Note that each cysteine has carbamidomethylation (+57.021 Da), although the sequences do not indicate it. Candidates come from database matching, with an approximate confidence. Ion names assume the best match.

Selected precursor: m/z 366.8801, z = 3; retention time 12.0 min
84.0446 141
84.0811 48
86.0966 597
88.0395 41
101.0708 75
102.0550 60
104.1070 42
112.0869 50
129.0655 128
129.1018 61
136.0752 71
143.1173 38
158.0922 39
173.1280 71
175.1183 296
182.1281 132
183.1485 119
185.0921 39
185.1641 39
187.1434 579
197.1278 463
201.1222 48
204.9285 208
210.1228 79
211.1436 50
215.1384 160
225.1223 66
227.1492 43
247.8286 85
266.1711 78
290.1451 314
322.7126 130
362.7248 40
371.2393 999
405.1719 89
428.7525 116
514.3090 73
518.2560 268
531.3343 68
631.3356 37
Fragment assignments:
m/z 175.1183: y(1) +R
m/z 531.3343: y(4) +VTR
m/z 266.1711: y(4)^2
m/z 322.7126: y(5)^2 +I
m/z 371.2393: y(6)^2 +P
m/z 247.8286: y(6)^3
m/z 428.7525: y(7)^2 +D
m/z 158.0922: y(1)-NH3
m/z 514.3090: y(4)-NH3
m/z 362.7248: y(6)-NH3^2
m/z 225.1223: b(2)-H2O
m/z 102.0550: a(1)
m/z 215.1384: a(2)
m/z 173.1280: internal VT-CO
m/z 183.1485: internal PI-CO
m/z 201.1222: internal VT
m/z 211.1436: internal PI
m/z 84.0446: Imm-E-H2O
m/z 86.0966: Imm-L/I
m/z 88.0395: Imm-D
m/z 112.0869: Imm-R-NH3
Call: EIDPIVTRR (confidence 0.99)
Calculated mass: 1097.6193 Da
Precursor error: -0.8 ppm
Explained intensity: 55%
Bond coverage: 5 of 8
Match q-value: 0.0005
Order not shown by the fragments: E1-I2, V6-R8

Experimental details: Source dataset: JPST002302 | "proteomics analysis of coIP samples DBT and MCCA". The biological source of the sample is Mus musculus. The sample: treatment: anti-MCCA antibody pull-down. Proteolysis: trypsin. Precursors were fragmented using HCD; instrument: Q Exactive.